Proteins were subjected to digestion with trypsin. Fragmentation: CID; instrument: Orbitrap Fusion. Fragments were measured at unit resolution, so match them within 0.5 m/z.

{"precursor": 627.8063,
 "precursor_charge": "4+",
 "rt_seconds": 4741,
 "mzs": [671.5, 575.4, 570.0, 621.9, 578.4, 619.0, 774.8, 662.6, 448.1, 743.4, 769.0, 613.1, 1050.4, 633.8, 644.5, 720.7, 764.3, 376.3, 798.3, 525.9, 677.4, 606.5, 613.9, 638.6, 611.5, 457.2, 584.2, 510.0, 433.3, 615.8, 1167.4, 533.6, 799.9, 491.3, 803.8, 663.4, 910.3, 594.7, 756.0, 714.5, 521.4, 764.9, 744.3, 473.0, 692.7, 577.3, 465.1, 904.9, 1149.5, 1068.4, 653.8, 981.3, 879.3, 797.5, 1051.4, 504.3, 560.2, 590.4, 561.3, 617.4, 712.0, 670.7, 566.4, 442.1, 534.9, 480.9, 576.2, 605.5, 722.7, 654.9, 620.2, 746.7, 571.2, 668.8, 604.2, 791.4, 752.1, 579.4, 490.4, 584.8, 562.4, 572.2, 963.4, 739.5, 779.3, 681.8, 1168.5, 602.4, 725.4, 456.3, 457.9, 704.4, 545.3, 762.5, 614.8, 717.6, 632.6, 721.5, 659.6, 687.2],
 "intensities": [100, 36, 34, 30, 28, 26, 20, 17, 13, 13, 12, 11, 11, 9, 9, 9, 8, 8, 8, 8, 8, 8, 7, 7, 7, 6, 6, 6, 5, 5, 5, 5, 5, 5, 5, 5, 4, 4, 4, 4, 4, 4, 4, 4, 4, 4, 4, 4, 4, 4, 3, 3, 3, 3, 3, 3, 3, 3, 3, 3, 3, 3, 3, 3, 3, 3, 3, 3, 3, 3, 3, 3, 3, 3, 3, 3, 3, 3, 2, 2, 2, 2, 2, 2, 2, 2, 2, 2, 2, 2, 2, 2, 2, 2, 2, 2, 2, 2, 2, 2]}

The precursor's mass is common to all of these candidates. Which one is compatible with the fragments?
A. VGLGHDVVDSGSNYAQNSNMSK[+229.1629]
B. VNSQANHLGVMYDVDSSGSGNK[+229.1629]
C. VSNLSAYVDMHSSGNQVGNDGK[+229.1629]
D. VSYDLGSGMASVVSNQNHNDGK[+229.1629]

Choose D, VSYDLGSGMASVVSNQNHNDGK[+229.1629]. Count of matched b and y ions: 10 for A, 11 for B, 9 for C and 27 for D.

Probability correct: 99%
Peak identities: 671.5 = y10 2+, 575.4 = b12-H2O 2+, 621.9 = y9 2+, 578.4 = b5, 774.8 = y20 3+, 662.6 = y4, 769.0 = y20-H2O 3+, 633.8 = b13 2+, 644.5 = y4-H2O or y17 3+, 720.7 = y19 3+ or y11 2+, 764.3 = y12 2+, 376.3 = y1, 579.4 = b5 isotope